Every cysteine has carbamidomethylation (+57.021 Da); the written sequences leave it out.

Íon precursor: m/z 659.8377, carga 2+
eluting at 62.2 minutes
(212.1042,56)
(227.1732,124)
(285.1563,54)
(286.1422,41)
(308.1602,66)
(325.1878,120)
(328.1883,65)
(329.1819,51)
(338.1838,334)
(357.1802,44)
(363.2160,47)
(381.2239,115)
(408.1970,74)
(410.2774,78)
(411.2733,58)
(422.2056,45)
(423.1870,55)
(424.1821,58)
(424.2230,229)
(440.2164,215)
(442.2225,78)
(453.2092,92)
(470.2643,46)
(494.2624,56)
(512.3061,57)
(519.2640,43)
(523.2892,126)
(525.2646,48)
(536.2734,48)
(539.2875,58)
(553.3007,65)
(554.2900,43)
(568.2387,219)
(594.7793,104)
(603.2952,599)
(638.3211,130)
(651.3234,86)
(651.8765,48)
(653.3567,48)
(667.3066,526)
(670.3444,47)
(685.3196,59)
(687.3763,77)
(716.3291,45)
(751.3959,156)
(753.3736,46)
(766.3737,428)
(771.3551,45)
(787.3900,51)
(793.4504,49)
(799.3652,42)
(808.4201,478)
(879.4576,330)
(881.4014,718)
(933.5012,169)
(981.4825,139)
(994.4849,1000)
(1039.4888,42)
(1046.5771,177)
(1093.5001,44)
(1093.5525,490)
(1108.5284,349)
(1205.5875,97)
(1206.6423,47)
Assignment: IPNLDVVDDYR
How sure: very high, 99%
Mods: none
Monoisotopic mass: 1317.6565 Da
Precursor error: +3.3 ppm
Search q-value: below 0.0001
Order taken from the database: Y10-R11
Fragment annotation: int(PN) at 212.1042; b3-NH3 at 308.1602; b3 at 325.1878; int(LDV) at 328.1883; y2 at 338.1838; int(PNLD) at 440.2164; y3 at 453.2092; b5-NH3 at 536.2734; int(PNLDV) at 539.2875; b5 at 553.3007; y4 at 568.2387; y10-NH3 2+ at 594.7793; y10 2+ at 603.2952; p-NH3 2+ at 651.3234; y5 at 667.3066; y6 at 766.3737; y7 at 881.4014; b9 at 981.4825; y8 at 994.4849; y9 at 1108.5284; y10 at 1205.5875
Probably mixed in: LLVDAGLDVNYK/2 at m/z 660.36, with y3 at 424.2230; b5 at 512.3061; y4 at 523.2892; y6 at 751.3959; y7 at 808.4201; y8 at 879.4576; y10 at 1093.5525; y11 at 1206.6423

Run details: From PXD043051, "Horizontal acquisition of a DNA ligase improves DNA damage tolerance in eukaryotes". Sample species: Adineta vaga. The sample: material: whole animal soluble protein extract. Digestion of the proteins employed trypsin. Instrument: timsTOF Pro.